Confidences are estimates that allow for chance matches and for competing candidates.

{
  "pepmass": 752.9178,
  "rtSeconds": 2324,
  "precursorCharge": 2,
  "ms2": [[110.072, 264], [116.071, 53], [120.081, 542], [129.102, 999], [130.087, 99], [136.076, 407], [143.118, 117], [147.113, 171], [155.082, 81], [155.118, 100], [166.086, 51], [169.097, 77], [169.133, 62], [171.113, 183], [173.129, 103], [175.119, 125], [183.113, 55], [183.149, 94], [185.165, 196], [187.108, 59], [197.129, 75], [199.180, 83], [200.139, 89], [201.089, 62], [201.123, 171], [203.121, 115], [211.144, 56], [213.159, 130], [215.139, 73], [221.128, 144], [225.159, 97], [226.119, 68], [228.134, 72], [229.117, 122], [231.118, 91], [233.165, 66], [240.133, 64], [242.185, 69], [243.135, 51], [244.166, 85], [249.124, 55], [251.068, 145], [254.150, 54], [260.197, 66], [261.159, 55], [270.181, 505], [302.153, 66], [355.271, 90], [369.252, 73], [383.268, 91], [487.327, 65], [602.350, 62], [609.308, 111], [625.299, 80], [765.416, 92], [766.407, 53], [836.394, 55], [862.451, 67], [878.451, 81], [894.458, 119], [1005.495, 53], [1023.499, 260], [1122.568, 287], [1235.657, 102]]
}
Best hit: LGVIVEEYDQVLK (99%)
Modified residues: none; Elemental formula: C69H113N15O22; Calculated mass: 1503.8185 Da; Share of listed intensity explained: 47%; Observed mass: 1503.821 Da; Residues the ladder does not order: L1-G2, Q10-V11
Matched peaks:
  129.102 y1-H2O
  130.087 y1-NH3
  136.076 imm. Y
  143.118 a2
  147.113 y1
  171.113 b2
  242.185 a3
  260.197 y2
  270.181 b3
  355.271 a4
  369.252 int GVIV
  383.268 b4
  487.327 y4
  602.350 y5
  765.416 y6
  894.458 y7
  1005.495 y8-H2O
  1023.499 y8
  1122.568 y9
  1235.657 y10

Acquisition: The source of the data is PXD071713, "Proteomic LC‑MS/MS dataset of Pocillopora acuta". Derived from Pocillopora acuta. Experimental condition: material: whole larvae (pool of 10); time: planula larva. Digested with trypsin. The instrument in this experiment was Q Exactive HF; ions were fragmented by HCD.